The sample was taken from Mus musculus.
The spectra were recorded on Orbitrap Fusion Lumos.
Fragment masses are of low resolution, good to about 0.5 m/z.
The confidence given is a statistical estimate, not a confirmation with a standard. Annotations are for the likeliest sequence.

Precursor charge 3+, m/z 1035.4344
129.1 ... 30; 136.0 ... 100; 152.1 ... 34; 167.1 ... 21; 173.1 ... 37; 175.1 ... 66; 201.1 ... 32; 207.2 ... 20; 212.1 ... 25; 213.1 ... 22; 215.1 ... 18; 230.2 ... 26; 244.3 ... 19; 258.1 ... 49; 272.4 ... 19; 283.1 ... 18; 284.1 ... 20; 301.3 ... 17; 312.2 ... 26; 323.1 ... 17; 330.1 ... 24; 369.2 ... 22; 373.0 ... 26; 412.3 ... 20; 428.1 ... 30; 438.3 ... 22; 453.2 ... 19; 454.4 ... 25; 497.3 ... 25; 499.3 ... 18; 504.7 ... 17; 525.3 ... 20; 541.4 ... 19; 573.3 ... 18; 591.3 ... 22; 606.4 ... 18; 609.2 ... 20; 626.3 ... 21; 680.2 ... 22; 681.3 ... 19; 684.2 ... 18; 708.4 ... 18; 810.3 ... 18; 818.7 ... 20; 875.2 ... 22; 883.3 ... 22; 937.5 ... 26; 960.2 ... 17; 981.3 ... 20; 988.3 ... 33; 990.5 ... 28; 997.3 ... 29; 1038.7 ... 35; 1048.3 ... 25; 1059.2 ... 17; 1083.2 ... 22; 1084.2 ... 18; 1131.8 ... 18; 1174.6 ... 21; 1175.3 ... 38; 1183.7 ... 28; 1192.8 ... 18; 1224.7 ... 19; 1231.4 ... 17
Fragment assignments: none
Rank 1: none found
Neutral mass: 3103.281 Da